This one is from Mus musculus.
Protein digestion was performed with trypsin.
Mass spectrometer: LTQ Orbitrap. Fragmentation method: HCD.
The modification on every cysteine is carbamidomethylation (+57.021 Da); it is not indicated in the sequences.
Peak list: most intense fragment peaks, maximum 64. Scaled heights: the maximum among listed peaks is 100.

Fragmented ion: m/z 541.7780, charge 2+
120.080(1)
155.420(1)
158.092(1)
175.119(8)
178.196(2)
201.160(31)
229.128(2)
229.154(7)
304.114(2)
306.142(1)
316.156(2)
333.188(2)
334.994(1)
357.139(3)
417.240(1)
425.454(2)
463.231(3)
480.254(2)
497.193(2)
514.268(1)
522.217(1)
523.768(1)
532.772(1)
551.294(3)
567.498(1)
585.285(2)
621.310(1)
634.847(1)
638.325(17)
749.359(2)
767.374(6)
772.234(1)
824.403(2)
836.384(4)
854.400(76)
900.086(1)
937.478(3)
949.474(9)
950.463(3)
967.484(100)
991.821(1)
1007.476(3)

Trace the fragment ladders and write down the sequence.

The 2+ precursor ion, m/z 541.7780, has neutral mass 1081.541 Da.

Reading from the C-terminal end, the y series starts at water plus a proton (19.018):
y1 175.119: +156.101 = R
y3 333.188: +158.069 = possibly A + S, or G + T
y4 480.254: +147.066 = F
y5 551.294: +71.040 = A
y6 638.325: +87.031 = S
y7 767.374: +129.049 = E
y8 854.400: +87.026 = S
y9 967.484: +113.084 = L/I
The whole peptide (MH+) lies 115.06 above the last y ion, matching S with the terminal +28.03

That gives [+28.0313]-SLSESAF[158.069]R; these steps do not settle the rest. Read L as L or I.

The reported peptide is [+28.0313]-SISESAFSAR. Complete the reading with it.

- SA: calculated 158.069, observed 158.069
Total: 1081.540 Da calculated, 1081.541 Da from the precursor.

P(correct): 90%
Peak annotations: immonium F 120.080; y1-NH3 158.092; y1 175.119; a2 201.160; y2-NH3 229.128; b2 229.154; internal SES 304.114; y3 333.188; y4-NH3 463.231; y4 480.254; precursor-H2O++ 532.772; y5 551.294; b6-H2O 585.285; y6 638.325; y7-H2O 749.359; y7 767.374; y8-H2O 836.384; y8 854.400; y9-H2O 949.474; y9-NH3 950.463; y9 967.484